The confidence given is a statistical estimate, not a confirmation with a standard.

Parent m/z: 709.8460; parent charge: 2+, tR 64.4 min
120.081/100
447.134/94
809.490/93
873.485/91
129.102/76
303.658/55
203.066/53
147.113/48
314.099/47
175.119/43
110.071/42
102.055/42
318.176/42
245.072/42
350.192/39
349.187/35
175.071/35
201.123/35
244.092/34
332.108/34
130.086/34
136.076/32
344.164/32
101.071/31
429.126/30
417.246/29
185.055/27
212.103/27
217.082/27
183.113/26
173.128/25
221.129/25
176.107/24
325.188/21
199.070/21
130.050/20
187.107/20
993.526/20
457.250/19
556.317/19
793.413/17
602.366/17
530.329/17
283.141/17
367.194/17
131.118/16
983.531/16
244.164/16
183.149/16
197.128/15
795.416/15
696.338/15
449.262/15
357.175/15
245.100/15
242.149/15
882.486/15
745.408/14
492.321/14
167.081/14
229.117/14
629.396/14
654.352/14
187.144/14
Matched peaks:
147.113 y(1)
318.176 y(3)
417.246 y(4)
530.329 y(5)
629.396 y(6)
873.485 y(8)
203.066 b(2)
332.108 b(3)
447.134 b(4)
129.102 y(1)-H2O
130.086 y(1)-NH3
809.490 y(8)-CH4SO
185.055 b(2)-H2O
314.099 b(3)-H2O
429.126 b(4)-H2O
175.071 a(2)
344.164 internal VPM(ox)
457.250 internal PM(ox)VL
556.317 internal PM(ox)VLV
102.055 imm E
Shortlist:
* DSEDVPM(ox)VLVGNK 99%
Elemental formula: C59H99N15O23S
Calculated monoisotopic mass: 1417.6759 Da
Backbone bonds with an ion: 9 of 12
From protein: GTPase KRas (KRAS, P01116)
Protein's organism: Homo sapiens
Measured neutral mass: 1417.677 Da

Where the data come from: Species listed for the study: Caenorhabditis elegans and Homo sapiens. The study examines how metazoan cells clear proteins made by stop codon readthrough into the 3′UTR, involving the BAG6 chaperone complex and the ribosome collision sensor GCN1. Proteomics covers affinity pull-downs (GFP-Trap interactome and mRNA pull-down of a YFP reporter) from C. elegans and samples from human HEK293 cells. The protease here was trypsin. These are HCD spectra acquired on Q Exactive HF.